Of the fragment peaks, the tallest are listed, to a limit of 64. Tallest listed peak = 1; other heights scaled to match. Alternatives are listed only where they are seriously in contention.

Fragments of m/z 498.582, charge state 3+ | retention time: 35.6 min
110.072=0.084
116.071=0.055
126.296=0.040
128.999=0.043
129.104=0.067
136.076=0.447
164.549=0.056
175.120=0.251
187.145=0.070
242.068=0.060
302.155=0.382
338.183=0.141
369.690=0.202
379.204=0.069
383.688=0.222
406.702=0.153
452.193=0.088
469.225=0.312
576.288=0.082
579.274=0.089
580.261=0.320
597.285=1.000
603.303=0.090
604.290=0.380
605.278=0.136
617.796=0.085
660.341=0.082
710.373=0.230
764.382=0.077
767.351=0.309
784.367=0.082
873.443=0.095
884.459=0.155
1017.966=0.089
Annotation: 175.12 y1, 338.18 y2, 469.23 y3, 597.29 y4, 710.37 y5, 873.44 y6, 784.37 b6, 452.19 y3-NH3, 579.27 y4-H2O, 580.26 y4-NH3, 603.30 b5-H2O, 604.29 b5-NH3, 302.16 b5-H2O^2, 767.35 b6-NH3, 383.69 b6-H2O^2, 110.07 imm H, 136.08 imm Y
Proposed peptide: QLQHNYIQMYR
Estimated probability: 99%
Could also be: none
Modifications: none
Monoisotopic mass: 1492.7245 Da
Intensity explained: 75%
Backbone bonds with an ion: 6 of 10
Order taken from the database: Q1-N5

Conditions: This one is from Homo sapiens. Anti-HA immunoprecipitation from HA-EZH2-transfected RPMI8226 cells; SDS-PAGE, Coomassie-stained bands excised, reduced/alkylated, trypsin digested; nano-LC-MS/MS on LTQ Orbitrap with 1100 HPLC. The sample: strain: RPMI8226; material: myeloma cell line immunoprecipitate; genotype: transfected with HA-EZH2 plasmid; treatment: anti-HA immunoprecipitation (bait HA-EZH2); extract: anti-HA immunoprecipitate, SDS-PAGE gel band, trypsin digest. Proteolysis: trypsin. Spectra from LTQ Orbitrap, fragmentation method HCD.